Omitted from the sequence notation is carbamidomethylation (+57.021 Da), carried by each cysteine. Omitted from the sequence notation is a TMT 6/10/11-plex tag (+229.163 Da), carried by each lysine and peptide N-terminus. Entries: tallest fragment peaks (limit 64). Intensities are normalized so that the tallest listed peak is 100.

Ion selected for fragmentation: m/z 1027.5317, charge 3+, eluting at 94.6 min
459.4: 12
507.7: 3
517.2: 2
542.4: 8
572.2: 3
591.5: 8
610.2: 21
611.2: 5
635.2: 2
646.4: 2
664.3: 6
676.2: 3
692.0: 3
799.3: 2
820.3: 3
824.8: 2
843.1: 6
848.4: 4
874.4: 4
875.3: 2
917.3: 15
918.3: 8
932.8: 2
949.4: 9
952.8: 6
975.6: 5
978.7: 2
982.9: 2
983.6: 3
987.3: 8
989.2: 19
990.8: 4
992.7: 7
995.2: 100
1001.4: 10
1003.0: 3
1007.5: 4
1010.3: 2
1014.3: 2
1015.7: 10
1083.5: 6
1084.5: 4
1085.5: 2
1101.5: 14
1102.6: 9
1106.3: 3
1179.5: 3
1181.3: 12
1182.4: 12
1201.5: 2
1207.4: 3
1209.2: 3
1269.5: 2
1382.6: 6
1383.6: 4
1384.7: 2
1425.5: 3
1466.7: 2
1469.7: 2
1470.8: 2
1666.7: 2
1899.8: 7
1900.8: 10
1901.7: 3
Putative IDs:
#1 SLSFPILNPALSQSSQPS(+79.97)PPLPGSHGR [secure]
Modified residues: phosphorylation on S18
Formula: C131[13C]4H216N36[15N]O43P
Calculated mass: 3079.5695 Da
Precursor mass error: +1.2 ppm
Cleavages seen: 13 of 26
Protein match: RING finger protein 214 (Rnf214, Q8BFU3)
Location: 483-509
Protein's organism: Mus musculus
Observed mass: 3079.573 Da
Identified fragments:
459.4: 12 "y9^2"
507.7: 3 "unassigned"
517.2: 2 "b3"
542.4: 8 "unassigned"
572.2: 3 "unassigned"
591.5: 8 "unassigned"
610.2: 21 "y6"
611.2: 5 "y6 isotope"
635.2: 2 "unassigned"
646.4: 2 "unassigned"
664.3: 6 "b4"
676.2: 3 "unassigned"
692.0: 3 "unassigned"
799.3: 2 "b13^2"
820.3: 3 "y8"
824.8: 2 "unassigned"
843.1: 6 "unassigned"
848.4: 4 "unassigned"
874.4: 4 "b6"
875.3: 2 "b6 isotope"
917.3: 15 "y9"
918.3: 8 "y9 isotope"
932.8: 2 "unassigned"
949.4: 9 "unassigned"
952.8: 6 "unassigned"
975.6: 5 "unassigned"
978.7: 2 "unassigned"
982.9: 2 "unassigned"
983.6: 3 "unassigned"
987.3: 8 "b7"
989.2: 19 "unassigned"
990.8: 4 "unassigned"
992.7: 7 "unassigned"
995.2: 100 "precursor-H3PO4^3"
1001.4: 10 "unassigned"
1003.0: 3 "unassigned"
1007.5: 4 "unassigned"
1010.3: 2 "unassigned"
1014.3: 2 "unassigned"
1015.7: 10 "unassigned"
1083.5: 6 "unassigned"
1084.5: 4 "unassigned"
1085.5: 2 "unassigned"
1101.5: 14 "b8"
1102.6: 9 "b8 isotope"
1106.3: 3 "unassigned"
1179.5: 3 "b20^2"
1181.3: 12 "y11"
1182.4: 12 "y11 isotope"
1201.5: 2 "unassigned"
1207.4: 3 "unassigned"
1209.2: 3 "unassigned"
1269.5: 2 "b10"
1382.6: 6 "unassigned"
1383.6: 4 "unassigned"
1384.7: 2 "unassigned"
1425.5: 3 "unassigned"
1466.7: 2 "unassigned"
1469.7: 2 "b12"
1470.8: 2 "unassigned"
1666.7: 2 "unassigned"
1899.8: 7 "b16"
1900.8: 10 "b16 isotope"
1901.7: 3 "unassigned"

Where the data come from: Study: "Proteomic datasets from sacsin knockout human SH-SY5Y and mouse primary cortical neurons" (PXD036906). Sample: Mus musculus. The protease used was trypsin. MS2 fragmentation method: CID. The fragment scans are low resolution (about ±0.5 m/z).